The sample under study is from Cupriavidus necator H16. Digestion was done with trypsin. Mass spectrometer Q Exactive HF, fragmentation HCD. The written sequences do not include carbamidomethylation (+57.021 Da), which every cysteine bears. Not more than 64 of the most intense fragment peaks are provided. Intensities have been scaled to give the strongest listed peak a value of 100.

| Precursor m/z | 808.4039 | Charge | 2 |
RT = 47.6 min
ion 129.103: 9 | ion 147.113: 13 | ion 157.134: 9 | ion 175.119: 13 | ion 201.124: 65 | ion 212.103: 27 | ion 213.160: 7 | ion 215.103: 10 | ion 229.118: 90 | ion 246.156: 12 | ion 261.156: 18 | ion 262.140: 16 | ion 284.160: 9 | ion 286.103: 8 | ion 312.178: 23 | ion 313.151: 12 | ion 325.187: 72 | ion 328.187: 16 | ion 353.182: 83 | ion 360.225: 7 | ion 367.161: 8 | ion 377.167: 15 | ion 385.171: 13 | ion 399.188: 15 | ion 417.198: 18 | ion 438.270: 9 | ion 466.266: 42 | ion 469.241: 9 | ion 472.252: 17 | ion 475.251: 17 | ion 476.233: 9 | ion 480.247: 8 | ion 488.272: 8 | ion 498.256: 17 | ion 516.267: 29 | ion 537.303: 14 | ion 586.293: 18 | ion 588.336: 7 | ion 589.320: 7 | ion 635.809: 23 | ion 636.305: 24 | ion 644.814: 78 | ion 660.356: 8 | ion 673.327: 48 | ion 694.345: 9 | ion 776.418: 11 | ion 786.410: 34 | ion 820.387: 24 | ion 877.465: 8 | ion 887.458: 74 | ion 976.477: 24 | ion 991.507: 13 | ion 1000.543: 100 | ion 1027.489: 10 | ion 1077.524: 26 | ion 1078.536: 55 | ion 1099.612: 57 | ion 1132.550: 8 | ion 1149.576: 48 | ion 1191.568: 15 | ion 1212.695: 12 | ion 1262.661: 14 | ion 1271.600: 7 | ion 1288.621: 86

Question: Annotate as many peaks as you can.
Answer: b2+ at 229.12 | y12+ at 1288.62 | y12++ at 644.81 | a2+ at 201.12 | y10+ at 1077.52 | y7+ at 820.39 | y12-NH3++ at 636.31 | y9+ at 976.48 | y12-H2O++ at 635.81 | y2+ at 262.14 | b3+ at 328.19 | y3+ at 377.17 | y11+ at 1191.57 | y1+ at 147.11 | int. PNT at 313.15 | b10+ at 1027.49 | y4+ at 476.23 | y1-H2O+ at 129.10 | y13++ at 694.35 | int. PNTGV at 469.24 | y6+ at 660.36 | y5+ at 589.32 | y12-NH3+ at 1271.60

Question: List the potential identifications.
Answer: DIVPNTGVCALVDDK 99%
Probably mixed in: VDSTLVLTISNPEAR/2 at m/z 807.94, with y1+ at 175.12 | b2+ at 215.10 | y2+ at 246.16 | y4+ at 472.25 | b5+ at 516.27 | y5+ at 586.29 | y6+ at 673.33 | y7+ at 786.41 | y8+ at 887.46 | y9+ at 1000.54 | y10+ at 1099.61 | y11+ at 1212.70